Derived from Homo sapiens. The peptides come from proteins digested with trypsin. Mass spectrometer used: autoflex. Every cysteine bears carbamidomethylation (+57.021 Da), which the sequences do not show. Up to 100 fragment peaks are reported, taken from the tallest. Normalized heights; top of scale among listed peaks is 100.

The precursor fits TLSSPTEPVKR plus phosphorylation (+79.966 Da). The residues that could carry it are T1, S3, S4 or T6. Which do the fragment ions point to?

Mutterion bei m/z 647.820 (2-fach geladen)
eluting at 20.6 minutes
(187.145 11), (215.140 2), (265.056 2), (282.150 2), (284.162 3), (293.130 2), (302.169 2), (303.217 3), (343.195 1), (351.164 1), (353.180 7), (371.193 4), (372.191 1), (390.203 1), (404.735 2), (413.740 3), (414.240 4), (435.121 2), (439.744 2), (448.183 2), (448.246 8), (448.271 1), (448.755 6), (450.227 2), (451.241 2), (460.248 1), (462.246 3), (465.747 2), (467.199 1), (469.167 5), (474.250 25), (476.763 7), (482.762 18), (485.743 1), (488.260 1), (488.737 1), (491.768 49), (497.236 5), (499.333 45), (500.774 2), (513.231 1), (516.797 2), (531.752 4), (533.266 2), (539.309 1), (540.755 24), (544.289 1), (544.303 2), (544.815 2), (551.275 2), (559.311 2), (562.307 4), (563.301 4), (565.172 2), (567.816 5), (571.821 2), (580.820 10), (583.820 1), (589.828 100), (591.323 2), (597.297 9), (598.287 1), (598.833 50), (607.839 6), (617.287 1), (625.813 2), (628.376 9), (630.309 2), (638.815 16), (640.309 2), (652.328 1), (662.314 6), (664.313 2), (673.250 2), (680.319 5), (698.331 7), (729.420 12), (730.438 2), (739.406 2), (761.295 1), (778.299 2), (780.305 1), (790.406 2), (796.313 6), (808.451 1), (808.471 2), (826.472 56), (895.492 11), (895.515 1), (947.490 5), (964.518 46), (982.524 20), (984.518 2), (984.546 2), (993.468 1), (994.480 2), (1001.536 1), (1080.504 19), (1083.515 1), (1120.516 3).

The site turns out to be S4: TLSS[Phospho]PTEPVKR. Looking at b3 at 302.169, y8 2+ at 497.236 and y8 at 993.468, the match is with S4, not with S3. The observation of b4 at 469.167, y6 at 729.420 and y7 at 826.472 is consistent with S4 and inconsistent with T6. Modification at S4 explains y9 2+ at 540.755, y10 2+ at 597.297 and y9 at 1080.504; modification at T1 does not.

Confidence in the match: firm
Peak identities:
826.472,y7
598.833,parent-H3PO4 2+
491.768,y9-H3PO4 2+
499.333,y4
540.755,y9 2+
982.524,y9-H3PO4
1080.504,y9
638.815,parent-H2O 2+
729.420,y6
895.492,y8-H3PO4
187.145,a2
628.376,y5
597.297,y10 2+
448.246,y8-H3PO4 2+
698.331,b7-H3PO4
796.313,b7
469.167,b4
497.236,y8 2+
531.752,y9-H2O 2+
371.193,b4-H3PO4
413.740,y7 2+
303.217,y2
1120.516,b10
284.162,b3-H2O
302.169,b3
404.735,y7-H2O 2+
808.471,y7-H2O
265.056,int(S[Phospho]P)
215.140,b2
778.299,b7-H2O
993.468,y8